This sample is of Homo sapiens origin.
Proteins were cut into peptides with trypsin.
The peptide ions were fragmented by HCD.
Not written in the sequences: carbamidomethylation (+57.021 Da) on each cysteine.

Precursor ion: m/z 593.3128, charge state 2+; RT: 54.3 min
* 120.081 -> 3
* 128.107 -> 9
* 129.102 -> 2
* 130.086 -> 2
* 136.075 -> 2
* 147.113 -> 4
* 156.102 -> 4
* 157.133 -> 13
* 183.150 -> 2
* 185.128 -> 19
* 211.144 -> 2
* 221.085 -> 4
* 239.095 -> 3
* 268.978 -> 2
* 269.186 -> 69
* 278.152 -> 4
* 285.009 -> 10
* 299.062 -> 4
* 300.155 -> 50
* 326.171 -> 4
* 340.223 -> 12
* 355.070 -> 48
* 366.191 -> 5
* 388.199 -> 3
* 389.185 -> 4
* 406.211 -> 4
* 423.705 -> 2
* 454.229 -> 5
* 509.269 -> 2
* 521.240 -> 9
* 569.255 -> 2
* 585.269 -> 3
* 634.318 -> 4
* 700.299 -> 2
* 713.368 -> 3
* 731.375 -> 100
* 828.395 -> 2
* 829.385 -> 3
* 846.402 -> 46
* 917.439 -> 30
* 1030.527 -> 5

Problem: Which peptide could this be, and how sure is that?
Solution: [+42.0106]-ILADPLDQMK
Conf.: high, 99%
Also possible: nothing close

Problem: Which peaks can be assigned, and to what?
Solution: y6 at 731.375; b2 at 269.186; internal-LAD at 300.155; y7 at 846.402; y8 at 917.439; internal-LA at 185.128; internal-LA-CO at 157.133; b3 at 340.223; a1 at 128.107; y4 at 521.240; internal-PLDQ at 454.229; y9 at 1030.527; y6++ at 366.191; y3 at 406.211; y5 at 634.318; y3-NH3 at 389.185; y1 at 147.113; b1 at 156.102; y2 at 278.152; internal-DPL at 326.171; internal-PLDQM at 585.269; y6-H2O at 713.368; y3-H2O at 388.199; internal-PL-CO at 183.150; y1-NH3 at 130.086; internal-PL at 211.144; y7-H2O at 828.395; y1-H2O at 129.102; y7++ at 423.705

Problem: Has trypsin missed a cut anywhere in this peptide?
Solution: Count: 0.